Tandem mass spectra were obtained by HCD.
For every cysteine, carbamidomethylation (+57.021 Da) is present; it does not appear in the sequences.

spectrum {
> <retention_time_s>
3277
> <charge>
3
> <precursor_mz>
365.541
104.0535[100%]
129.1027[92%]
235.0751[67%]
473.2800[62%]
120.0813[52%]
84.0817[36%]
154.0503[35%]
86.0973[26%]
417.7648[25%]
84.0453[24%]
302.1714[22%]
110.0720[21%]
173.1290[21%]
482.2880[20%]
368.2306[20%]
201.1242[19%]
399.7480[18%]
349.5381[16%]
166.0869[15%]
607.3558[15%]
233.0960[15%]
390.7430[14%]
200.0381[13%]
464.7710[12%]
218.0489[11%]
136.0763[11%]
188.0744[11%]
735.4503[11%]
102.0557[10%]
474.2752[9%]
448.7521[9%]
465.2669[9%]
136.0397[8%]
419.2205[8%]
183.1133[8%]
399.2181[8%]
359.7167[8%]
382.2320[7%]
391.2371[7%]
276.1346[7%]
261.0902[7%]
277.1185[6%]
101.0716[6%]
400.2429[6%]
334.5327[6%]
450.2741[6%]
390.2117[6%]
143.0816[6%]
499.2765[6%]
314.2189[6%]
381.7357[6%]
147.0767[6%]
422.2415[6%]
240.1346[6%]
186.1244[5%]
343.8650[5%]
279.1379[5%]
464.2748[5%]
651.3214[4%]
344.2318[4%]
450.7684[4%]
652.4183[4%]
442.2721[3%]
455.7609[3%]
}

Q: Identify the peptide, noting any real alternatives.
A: MEVKGKKQF (very strong, 99%)

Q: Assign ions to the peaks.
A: {"y1": 166.09, "y3": 422.24, "y5": 607.36, "y6": 735.45, "y6^2": 368.23, "y7^2": 417.76, "y8^2": 482.29, "b2": 261.09, "b8^2": 465.27, "y2-H2O": 276.13, "y2-NH3": 277.12, "y6-NH3^2": 359.72, "y8-H2O^2": 473.28, "a2": 233.10, "int KGK": 314.22, "Imm-E-H2O": 84.05, "Imm-K-NH3": 84.08, "Imm-Q": 101.07, "Imm-E": 102.06, "Imm-M": 104.05, "Imm-F": 120.08}

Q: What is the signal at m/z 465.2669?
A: Identity of m/z 465.2669: b8^2 - the first 8 residues (MEVKGKKQ), charge 2+.

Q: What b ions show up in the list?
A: b2 and b8.

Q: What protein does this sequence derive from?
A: Pumilio homolog 3 (PUM3, Q15397), residues 1 to 9.